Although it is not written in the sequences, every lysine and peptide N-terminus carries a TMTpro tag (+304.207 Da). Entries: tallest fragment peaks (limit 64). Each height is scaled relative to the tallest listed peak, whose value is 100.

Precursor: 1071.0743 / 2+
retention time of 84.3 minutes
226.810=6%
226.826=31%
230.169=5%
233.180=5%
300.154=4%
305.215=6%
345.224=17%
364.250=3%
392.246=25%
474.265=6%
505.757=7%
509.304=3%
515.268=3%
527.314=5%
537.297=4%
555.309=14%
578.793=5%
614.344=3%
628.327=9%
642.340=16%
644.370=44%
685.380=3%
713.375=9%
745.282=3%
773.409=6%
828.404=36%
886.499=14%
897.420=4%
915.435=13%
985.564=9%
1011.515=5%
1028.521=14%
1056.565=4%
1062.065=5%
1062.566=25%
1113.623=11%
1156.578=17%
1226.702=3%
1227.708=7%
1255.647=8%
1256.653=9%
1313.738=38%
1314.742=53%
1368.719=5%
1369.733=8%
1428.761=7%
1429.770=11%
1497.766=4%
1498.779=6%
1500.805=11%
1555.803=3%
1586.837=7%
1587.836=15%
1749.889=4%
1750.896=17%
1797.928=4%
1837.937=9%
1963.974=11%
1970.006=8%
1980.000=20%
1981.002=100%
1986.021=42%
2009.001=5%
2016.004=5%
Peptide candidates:
  SYSADSIQVLEGLEAVR (99%)
Modifications: only the fixed ones
Formula: C87[13C]7H154N22[15N]2O32
Theoretical neutral mass: 2140.1337 Da
Error: +0.2 ppm
Share of listed intensity explained: 58%
Protein match: DNA gyrase subunit B (gyrB, Q6MRR8)
Species: Bdellovibrio bacteriovorus
Measured neutral mass: 2140.134 Da
Marked peaks:
300.154: int. LEG
305.215: intact tag
345.224: y3
364.250: a1
392.246: b1
474.265: y4
527.314: a2
537.297: b2-H2O
555.309: b2
614.344: a3
642.340: b3
644.370: y6
685.380: a4
713.375: b4
773.409: y7
828.404: b5
886.499: y8
897.420: b6-H2O
915.435: b6
985.564: y9
1028.521: b7
1062.065: precursor-H2O(2+)
1062.566: precursor-NH3(2+)
1113.623: y10
1156.578: b8
1226.702: y11
1255.647: b9
1256.653: b9 iso1
1313.738: y12
1314.742: y12 iso1
1368.719: b10
1369.733: b10 iso1
1428.761: y13
1429.770: y13 iso1
1497.766: b11
1498.779: b11 iso1
1586.837: y15
1749.889: y16

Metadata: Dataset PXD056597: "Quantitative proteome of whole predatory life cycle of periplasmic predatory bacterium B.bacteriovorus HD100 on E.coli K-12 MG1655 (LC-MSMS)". The analysed material came from Bdellovibrio bacteriovorus HD100. Recorded for this sample: strain: HD100 and K-12 MG1655; material: cell pellet; genotype: wild type; medium: Ca/HEPES buffer. Digestion enzyme: trypsin. The spectra were recorded on Orbitrap Fusion Lumos.